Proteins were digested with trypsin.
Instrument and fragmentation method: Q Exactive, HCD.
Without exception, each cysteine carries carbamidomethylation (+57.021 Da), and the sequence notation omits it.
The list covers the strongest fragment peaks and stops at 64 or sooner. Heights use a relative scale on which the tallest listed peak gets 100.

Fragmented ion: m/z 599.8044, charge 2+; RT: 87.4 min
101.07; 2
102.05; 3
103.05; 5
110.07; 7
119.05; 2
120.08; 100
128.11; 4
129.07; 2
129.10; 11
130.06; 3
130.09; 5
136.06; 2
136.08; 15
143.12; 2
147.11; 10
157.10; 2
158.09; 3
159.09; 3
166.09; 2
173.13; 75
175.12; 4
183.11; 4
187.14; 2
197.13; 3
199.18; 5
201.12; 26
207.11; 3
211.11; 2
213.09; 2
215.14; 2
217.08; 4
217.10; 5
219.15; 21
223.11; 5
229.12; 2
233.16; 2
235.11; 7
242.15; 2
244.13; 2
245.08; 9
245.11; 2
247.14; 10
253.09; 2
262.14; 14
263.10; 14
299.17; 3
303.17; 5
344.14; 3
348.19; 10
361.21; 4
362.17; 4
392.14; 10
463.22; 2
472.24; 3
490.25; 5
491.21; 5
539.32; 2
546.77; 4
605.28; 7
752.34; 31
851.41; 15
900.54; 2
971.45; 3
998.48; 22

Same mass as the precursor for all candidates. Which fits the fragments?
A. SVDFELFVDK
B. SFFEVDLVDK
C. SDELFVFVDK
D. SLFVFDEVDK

The peptide is SLFVFDEVDK (D). Matched b and y ion counts: 3 for A, 4 for B, 3 for C and 10 for D.

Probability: 99%
Peak assignments: 120.08 is immonium F; 173.13 is a2; 752.34 is y6; 201.12 is b2; 998.48 is y8; 219.15 is internal FV-CO; 851.41 is y7; 263.10 is internal FD; 262.14 is y2; 129.10 is y1-H2O; 392.14 is internal FDE; 147.11 is y1; 247.14 is internal FV; 348.19 is b3; 245.08 is internal DE; 605.28 is y5; 235.11 is internal FD-CO; 130.09 is y1-NH3; 491.21 is internal VFDE; 490.25 is y4; 361.21 is y3; 183.11 is b2-H2O; 362.17 is internal VFD; 217.08 is internal DE-CO; 102.05 is immonium E; 472.24 is y4-H2O; 344.14 is internal DEV; 245.11 is y2-NH3; 229.12 is internal EV; 244.13 is y2-H2O; 211.11 is internal EV-H2O